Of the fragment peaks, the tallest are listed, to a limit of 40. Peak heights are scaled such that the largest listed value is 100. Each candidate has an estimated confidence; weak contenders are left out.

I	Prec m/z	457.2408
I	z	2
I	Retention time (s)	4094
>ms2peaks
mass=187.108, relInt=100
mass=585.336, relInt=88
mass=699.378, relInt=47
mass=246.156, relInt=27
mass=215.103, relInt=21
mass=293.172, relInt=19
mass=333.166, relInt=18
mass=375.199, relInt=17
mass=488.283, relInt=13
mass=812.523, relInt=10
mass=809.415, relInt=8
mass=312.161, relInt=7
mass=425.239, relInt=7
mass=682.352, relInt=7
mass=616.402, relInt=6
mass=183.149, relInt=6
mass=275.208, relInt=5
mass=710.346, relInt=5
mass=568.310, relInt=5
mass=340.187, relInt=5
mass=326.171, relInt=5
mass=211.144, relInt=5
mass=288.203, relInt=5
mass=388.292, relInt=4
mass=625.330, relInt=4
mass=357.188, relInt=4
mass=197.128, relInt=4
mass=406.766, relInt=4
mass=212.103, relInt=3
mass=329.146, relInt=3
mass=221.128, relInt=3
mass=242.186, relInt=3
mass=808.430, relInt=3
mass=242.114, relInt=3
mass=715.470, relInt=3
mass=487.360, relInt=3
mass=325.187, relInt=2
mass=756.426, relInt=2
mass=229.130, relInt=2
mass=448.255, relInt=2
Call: DVNPLEAR, high
Elemental formula: C38H64N12O14 | Monoisotopic mass: 912.4665 Da | Mass error: +0.6 ppm | Bond coverage: 5 of 7 | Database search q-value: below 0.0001 | Order taken from the database: D1-V2, A7-R8
Peak assignments:
183.149 → internal PL-CO
187.108 → a(2)
211.144 → internal PL
212.103 → internal NP
215.103 → b(2)
229.130 → y(2)-NH3
246.156 → y(2)
293.172 → y(5)²⁺
325.187 → internal NPL
329.146 → b(3)
340.187 → internal PLE
357.188 → y(3)-H2O
375.199 → y(3)
488.283 → y(4)
568.310 → y(5)-NH3
585.336 → y(5)
682.352 → y(6)-NH3
699.378 → y(6)
Further peaks fit a co-eluting peptide: LGSNGEPVEVIKK, 3+, precursor 457.26. Ions: y(2) 275.208, y(3) 388.292, y(4) 487.360, y(5) 616.402, y(6) 715.470, y(7) 812.523

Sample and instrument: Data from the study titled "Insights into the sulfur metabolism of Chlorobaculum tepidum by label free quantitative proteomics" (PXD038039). Sample origin: Chlorobaculum tepidum TLS. Experimental condition: material: whole cell lysate; time: 40 hours post incubation. The protease used was trypsin. Fragmentation by HCD.